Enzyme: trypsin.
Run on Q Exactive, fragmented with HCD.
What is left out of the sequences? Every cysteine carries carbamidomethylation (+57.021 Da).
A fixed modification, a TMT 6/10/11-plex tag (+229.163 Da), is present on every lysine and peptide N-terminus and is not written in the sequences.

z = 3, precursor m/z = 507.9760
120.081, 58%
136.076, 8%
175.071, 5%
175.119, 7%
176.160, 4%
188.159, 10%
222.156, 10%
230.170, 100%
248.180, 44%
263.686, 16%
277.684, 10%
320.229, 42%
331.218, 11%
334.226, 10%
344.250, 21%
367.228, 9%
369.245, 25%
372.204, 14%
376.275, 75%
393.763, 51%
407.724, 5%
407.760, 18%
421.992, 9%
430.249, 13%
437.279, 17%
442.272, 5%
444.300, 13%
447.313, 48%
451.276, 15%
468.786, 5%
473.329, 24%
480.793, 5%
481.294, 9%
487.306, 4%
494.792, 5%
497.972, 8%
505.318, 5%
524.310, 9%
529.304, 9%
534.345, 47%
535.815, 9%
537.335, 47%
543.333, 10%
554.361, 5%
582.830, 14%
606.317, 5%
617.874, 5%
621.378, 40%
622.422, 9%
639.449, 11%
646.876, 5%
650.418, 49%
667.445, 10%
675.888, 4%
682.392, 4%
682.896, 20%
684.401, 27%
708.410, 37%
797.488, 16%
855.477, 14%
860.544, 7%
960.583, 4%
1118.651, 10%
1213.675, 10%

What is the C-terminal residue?
Lysine, K.

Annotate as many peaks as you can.
376.275	y1 +K
447.313	y2 +A
534.345	y3 +S
621.378	y4 +S
708.410	y5 +S
855.477	y6 +F
554.361	b3 +RPA
277.684	b3++
667.445	b4 +L
334.226	b4++
407.760	b5++ +F
451.276	b6++ +S
494.792	b7++ +S
537.335	b3-NH3
650.418	b4-NH3
797.488	b5-NH3
442.272	b6-H2O++
529.304	b8-H2O++
639.449	a4
175.071	SS internal
120.081	F immonium
230.170	intact tag

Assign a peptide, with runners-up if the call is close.
RPALFSSSAK
Confidence: very strong
Other contenders: -

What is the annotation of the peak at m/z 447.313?
At m/z 447.313: y2, corresponding to the last 2 residues (AK), charge 1+.

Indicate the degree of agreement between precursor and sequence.
With a calculated m/z of 507.9766, the error comes to -1.2 ppm.

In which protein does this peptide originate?
General transcription factor 3C polypeptide 5 (GTF3C5, Q9Y5Q8), residues 463 to 472.

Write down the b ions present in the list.
b3, b4, b5, b6 and b7.